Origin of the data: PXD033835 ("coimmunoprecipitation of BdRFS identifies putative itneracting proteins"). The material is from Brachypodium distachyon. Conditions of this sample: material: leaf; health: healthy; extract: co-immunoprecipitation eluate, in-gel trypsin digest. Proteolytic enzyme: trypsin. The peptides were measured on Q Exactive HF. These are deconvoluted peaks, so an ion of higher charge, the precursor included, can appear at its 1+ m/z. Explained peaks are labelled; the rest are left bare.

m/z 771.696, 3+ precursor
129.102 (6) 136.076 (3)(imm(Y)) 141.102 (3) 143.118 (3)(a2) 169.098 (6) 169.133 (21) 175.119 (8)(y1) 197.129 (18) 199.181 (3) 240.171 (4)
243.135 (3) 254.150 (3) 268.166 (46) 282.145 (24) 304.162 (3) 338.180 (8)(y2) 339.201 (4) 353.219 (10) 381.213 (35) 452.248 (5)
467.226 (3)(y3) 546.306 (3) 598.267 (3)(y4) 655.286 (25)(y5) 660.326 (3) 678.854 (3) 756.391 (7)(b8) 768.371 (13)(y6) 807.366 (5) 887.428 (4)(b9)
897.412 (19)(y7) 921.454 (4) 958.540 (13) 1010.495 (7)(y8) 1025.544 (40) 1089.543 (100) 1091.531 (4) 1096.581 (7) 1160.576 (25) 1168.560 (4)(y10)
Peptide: GLVKDGADMEEGTLEIGMEYR (confidence 0.99)
Modifications: none
Molecular formula: C97H157N25O36S2
Calculated mass: 2312.0664 Da
Share of listed intensity explained: 21%
Bond coverage: 11 of 20
From protein: Vacuolar proton pump subunit B (LOC100835507, I1GXV6)
Protein positions: 2-22
Neutral mass: 2312.066 Da
Residues whose order the peaks leave open: G1-D8, G12-T13